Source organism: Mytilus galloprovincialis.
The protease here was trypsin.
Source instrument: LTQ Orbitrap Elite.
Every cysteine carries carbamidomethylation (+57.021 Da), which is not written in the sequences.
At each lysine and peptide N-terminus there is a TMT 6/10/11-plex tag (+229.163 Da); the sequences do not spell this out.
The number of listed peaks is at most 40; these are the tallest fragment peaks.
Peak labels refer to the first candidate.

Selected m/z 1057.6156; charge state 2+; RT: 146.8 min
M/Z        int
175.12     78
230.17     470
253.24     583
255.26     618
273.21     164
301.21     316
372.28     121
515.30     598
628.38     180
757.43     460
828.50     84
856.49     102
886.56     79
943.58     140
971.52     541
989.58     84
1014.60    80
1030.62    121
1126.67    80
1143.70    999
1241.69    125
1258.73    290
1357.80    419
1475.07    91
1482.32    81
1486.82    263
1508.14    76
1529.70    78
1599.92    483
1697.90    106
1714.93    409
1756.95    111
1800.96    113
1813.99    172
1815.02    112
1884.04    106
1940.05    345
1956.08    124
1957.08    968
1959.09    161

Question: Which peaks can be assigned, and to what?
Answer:
m/z 175.12: y1
m/z 886.56: y6
m/z 943.58: y7
m/z 1030.62: y8
m/z 1143.70: y9
m/z 1258.73: y10
m/z 1357.80: y11
m/z 1486.82: y12
m/z 1599.92: y13
m/z 1714.93: y14
m/z 1813.99: y15
m/z 301.21: b1
m/z 515.30: b3
m/z 628.38: b4
m/z 757.43: b5
m/z 856.49: b6
m/z 971.52: b7
m/z 1126.67: y9-NH3
m/z 1241.69: y10-NH3
m/z 1697.90: y14-NH3
m/z 273.21: a1
m/z 372.28: a2
m/z 828.50: a6
m/z 230.17: tag ion

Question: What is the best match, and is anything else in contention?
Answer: AVDLEVDLSGPLGSKR, probability 99%